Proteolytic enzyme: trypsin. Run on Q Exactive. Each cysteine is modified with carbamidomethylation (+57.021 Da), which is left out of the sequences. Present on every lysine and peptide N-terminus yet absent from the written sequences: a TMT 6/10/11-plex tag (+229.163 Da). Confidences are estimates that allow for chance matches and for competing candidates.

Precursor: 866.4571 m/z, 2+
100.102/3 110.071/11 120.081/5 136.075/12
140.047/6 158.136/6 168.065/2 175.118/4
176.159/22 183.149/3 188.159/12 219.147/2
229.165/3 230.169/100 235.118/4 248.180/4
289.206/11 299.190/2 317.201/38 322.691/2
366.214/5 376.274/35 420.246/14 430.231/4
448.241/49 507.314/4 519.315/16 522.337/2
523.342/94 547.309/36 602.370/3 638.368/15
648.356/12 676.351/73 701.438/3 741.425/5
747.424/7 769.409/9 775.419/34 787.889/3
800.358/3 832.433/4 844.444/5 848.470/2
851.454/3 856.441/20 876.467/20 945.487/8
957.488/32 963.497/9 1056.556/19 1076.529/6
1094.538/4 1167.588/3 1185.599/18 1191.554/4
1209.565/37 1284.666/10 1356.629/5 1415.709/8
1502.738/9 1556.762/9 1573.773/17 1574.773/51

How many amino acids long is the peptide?
Peptide length = 11 residues.

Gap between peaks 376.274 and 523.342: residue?
Observed 147.068, residue mass 147.068, matched to phenylalanine (F).

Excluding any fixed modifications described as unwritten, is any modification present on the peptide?
No.

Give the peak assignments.
mz,ion
376.274,y1 +K
523.342,y2 +F
638.368,y3 +D
769.409,y4 +M
856.441,y5 +S
957.488,y6 +T
1056.556,y7 +V
1185.599,y8 +E
1284.666,y9 +V
1415.709,y10 +M
317.201,b1 +S
448.241,b2 +M
547.309,b3 +V
676.351,b4 +E
775.419,b5 +V
876.467,b6 +T
963.497,b7 +S
1094.538,b8 +M
1209.565,b9 +D
1356.629,b10 +F
1167.588,y8-H2O
430.231,b2-H2O
945.487,b7-H2O
1076.529,b8-H2O
1191.554,b9-H2O
289.206,a1
420.246,a2
519.315,a3
648.356,a4
747.424,a5
848.470,a6
120.081,F immonium
230.169,intact tag

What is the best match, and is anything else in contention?
SMVEVTSMDFK, very strong

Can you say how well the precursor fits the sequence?
Taking 866.4567 as the calculated m/z, the error equals +0.4 ppm.